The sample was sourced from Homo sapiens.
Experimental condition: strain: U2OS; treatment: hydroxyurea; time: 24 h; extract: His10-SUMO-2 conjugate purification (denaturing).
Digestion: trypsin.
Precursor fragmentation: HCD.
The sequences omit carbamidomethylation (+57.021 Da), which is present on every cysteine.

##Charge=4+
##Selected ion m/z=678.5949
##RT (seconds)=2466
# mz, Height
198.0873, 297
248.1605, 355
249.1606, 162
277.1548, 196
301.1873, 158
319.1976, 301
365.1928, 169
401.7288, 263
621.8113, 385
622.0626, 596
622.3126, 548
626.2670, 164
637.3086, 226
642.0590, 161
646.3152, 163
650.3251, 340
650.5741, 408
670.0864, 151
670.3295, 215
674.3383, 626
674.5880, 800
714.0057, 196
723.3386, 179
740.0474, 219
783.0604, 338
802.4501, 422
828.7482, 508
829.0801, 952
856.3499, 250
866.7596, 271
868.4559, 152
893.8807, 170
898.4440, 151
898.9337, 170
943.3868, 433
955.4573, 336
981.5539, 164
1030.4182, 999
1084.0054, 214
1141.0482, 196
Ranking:
* INHEGEVNRARYMPQNPCIIATK (90%)
Theoretical neutral mass: 2710.3432 Da
Explained intensity: 66%
Cleavages seen: 9 of 22
Fragment assignments: 248.16 = y2 | 301.19 = y3-H2O | 319.20 = y3 | 365.19 = b3 | 401.73 = y7++ | 621.81 = y21++++ | 622.06 = y21++++ isotope | 622.31 = y21++++ 2nd isotope | 637.31 = b16+++ | 650.33 = y22++++ | 650.57 = y22++++ isotope | 674.34 = p-NH3++++ | 674.59 = p-NH3++++ isotope | 740.05 = y19+++ | 783.06 = y20+++ | 802.45 = y7 | 828.75 = y21+++ | 829.08 = y21+++ isotope | 866.76 = y22+++ | 898.44 = b15++ | 955.46 = b16++ | 1084.01 = b18++